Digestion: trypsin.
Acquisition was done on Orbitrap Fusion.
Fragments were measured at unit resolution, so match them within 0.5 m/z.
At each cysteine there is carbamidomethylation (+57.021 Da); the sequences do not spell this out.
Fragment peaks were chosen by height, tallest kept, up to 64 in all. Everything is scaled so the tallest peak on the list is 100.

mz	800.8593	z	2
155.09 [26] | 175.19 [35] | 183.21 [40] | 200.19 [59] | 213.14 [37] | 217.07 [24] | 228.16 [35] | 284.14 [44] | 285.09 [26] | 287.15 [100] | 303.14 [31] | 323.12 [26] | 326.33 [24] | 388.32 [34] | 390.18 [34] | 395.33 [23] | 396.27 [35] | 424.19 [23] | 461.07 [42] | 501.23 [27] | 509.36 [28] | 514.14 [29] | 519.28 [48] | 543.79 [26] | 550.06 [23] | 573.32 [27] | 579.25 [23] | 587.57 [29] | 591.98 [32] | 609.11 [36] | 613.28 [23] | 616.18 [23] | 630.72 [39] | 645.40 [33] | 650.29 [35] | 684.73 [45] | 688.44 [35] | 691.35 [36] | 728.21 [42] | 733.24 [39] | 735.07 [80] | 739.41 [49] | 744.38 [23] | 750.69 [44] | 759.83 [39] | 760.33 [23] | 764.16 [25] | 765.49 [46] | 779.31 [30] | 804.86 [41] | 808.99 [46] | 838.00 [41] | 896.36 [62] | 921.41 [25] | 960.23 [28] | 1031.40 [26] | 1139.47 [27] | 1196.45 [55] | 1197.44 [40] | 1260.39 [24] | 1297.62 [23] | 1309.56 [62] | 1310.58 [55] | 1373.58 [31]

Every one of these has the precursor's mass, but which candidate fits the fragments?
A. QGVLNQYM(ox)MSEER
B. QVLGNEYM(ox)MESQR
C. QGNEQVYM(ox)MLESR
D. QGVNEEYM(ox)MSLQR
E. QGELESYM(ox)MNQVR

Answer: B (QVLGNEYM(ox)MESQR). Matched b and y ions by option: 3 for A, 11 for B, 1 for C, 3 for D and 2 for E.

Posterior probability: 95%
Alternative assignments: QVLGNEYMM(ox)ESQR, probability 5%
Annotation (first sequence): y1 = 175.19 | y2 = 303.14 | y3 = 390.18 | y4 = 519.28 | y5 = 650.29 | y7 = 960.23 | y10 = 1260.39 | y10^2 = 630.72 | y11 = 1373.58 | b2 = 228.16 | y4-H2O = 501.23 | y6-H2O = 779.31 | b3-H2O = 323.12 | a2 = 200.19 | a6 = 613.28